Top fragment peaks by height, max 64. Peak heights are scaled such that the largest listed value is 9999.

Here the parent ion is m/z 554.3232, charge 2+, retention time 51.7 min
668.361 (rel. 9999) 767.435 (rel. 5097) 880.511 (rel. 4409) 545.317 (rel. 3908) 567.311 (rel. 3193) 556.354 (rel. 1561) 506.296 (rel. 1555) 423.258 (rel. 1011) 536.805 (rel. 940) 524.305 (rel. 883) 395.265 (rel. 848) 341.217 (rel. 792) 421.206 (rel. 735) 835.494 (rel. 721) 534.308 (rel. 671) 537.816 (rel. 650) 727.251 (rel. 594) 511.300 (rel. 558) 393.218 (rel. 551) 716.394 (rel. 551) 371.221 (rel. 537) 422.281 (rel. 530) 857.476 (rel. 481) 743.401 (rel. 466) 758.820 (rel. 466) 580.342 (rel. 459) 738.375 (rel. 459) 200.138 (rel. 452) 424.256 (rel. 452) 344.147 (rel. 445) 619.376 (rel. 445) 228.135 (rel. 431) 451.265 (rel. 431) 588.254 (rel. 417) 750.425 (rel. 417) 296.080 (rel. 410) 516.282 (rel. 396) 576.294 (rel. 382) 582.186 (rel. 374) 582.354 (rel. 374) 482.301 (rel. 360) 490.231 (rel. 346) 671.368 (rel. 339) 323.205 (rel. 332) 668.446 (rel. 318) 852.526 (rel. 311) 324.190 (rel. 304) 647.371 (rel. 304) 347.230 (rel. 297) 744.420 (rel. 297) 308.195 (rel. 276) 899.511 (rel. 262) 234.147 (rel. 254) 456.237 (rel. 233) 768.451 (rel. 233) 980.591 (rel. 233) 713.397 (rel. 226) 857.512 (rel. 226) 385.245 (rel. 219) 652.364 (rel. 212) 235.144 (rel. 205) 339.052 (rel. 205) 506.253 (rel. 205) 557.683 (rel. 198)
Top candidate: QVLVTGYLSK, 99%
Elemental formula: C51H86N12O15
Precursor error: -1.5 ppm
Cleavages seen: 6 of 9
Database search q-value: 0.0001
Source protein: DNA helicase RecQ (SAMN05444388_103268, A0A1M5KZ55)
Residues: 477-486
Neutral mass: 1106.632 Da
Order not shown by the fragments: Q1-V2, G6-Y7, S9-K10
Labelled peaks:
668.361 (rel. 9999)[y6] 767.435 (rel. 5097)[y7] 880.511 (rel. 4409)[y8] 545.317 (rel. 3908)[prec-18(2+)] 567.311 (rel. 3193)[y5] 556.354 (rel. 1561)[?] 506.296 (rel. 1555)[?] 423.258 (rel. 1011)[b4-17] 536.805 (rel. 940)[?] 524.305 (rel. 883)[b5-17] 395.265 (rel. 848)[?] 341.217 (rel. 792)[b3] 421.206 (rel. 735)[VTGY internal] 835.494 (rel. 721)[?] 534.308 (rel. 671)[?] 537.816 (rel. 650)[?] 727.251 (rel. 594)[?] 511.300 (rel. 558)[?] 393.218 (rel. 551)[?] 716.394 (rel. 551)[?] 371.221 (rel. 537)[?] 422.281 (rel. 530)[b4-18] 857.476 (rel. 481)[b8-17] 743.401 (rel. 466)[b7-18] 758.820 (rel. 466)[?] 580.342 (rel. 459)[b6-18] 738.375 (rel. 459)[?] 200.138 (rel. 452)[a2] 424.256 (rel. 452)[?] 344.147 (rel. 445)[?] 619.376 (rel. 445)[?] 228.135 (rel. 431)[b2] 451.265 (rel. 431)[?] 588.254 (rel. 417)[?] 750.425 (rel. 417)[?] 296.080 (rel. 410)[?] 516.282 (rel. 396)[?] 576.294 (rel. 382)[?] 582.186 (rel. 374)[?] 582.354 (rel. 374)[?] 482.301 (rel. 360)[?] 490.231 (rel. 346)[?] 671.368 (rel. 339)[?] 323.205 (rel. 332)[b3-18] 668.446 (rel. 318)[?] 852.526 (rel. 311)[?] 324.190 (rel. 304)[b3-17] 647.371 (rel. 304)[?] 347.230 (rel. 297)[y3] 744.420 (rel. 297)[?] 308.195 (rel. 276)[?] 899.511 (rel. 262)[?] 234.147 (rel. 254)[y2] 456.237 (rel. 233)[?] 768.451 (rel. 233)[?] 980.591 (rel. 233)[?] 713.397 (rel. 226)[?] 857.512 (rel. 226)[?] 385.245 (rel. 219)[?] 652.364 (rel. 212)[?] 235.144 (rel. 205)[?] 339.052 (rel. 205)[?] 506.253 (rel. 205)[?] 557.683 (rel. 198)[?]

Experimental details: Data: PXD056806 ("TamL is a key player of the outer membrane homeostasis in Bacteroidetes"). The sample was sourced from Flavobacterium johnsoniae. Experimental condition: medium: CYE medium. Proteins were cut into peptides with trypsin. These spectra were measured on timsTOF Pro.